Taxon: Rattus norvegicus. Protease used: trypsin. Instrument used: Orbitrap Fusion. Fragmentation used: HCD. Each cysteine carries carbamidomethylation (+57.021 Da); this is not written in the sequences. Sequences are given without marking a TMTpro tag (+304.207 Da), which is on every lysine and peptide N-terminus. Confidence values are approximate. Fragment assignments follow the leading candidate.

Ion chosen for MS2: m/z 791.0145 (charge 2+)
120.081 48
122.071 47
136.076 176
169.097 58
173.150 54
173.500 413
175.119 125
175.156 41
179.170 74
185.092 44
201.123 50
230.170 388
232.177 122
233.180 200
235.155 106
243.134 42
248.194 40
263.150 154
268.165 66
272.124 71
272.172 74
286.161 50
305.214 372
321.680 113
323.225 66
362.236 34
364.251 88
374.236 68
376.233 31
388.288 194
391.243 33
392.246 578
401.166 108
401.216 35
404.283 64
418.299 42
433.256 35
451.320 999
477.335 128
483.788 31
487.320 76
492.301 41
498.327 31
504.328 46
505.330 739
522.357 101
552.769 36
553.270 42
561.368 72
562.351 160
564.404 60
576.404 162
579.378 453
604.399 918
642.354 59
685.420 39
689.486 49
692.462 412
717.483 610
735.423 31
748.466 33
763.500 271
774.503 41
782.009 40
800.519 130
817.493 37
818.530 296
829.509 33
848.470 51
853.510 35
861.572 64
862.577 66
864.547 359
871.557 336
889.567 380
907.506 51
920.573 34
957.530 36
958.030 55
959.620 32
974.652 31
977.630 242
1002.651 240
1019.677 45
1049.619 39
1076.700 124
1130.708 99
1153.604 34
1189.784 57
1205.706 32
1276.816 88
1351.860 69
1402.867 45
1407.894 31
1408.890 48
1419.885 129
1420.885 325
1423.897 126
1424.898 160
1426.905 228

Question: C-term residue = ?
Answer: K (lysine).

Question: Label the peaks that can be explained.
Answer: 451.32 -> y1 +K, 579.38 -> y2 +Q, 692.46 -> y3 +L, 763.50 -> y4 +A, 864.55 -> y5 +T, 977.63 -> y6 +L, 1076.70 -> y7 +V, 1189.78 -> y8 +L, 392.25 -> b1 +S, 505.33 -> b2 +L, 604.40 -> b3 +V, 717.48 -> b4 +L, 818.53 -> b5 +T, 889.57 -> b6 +A, 1002.65 -> b7 +L, 1130.71 -> b8 +Q, 561.37 -> y2-H2O, 562.35 -> y2-NH3, 959.62 -> y6-H2O, 487.32 -> b2-H2O, 800.52 -> b5-H2O, 871.56 -> b6-H2O, 364.25 -> a1, 477.34 -> a2, 576.40 -> a3, 689.49 -> a4, 861.57 -> a6, 974.65 -> a7, 782.01 -> p-H2O²⁺, 305.21 -> intact tag, 862.58 -> a6 isotope

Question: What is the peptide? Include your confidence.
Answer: SLVLTALQK
Est. probability: 0.99

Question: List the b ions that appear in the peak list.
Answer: b1, b2, b3, b4, b5, b6, b7 and b8.

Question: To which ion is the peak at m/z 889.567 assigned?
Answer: At m/z 889.567: b6, corresponding to the first 6 residues (SLVLTA), charge 1+.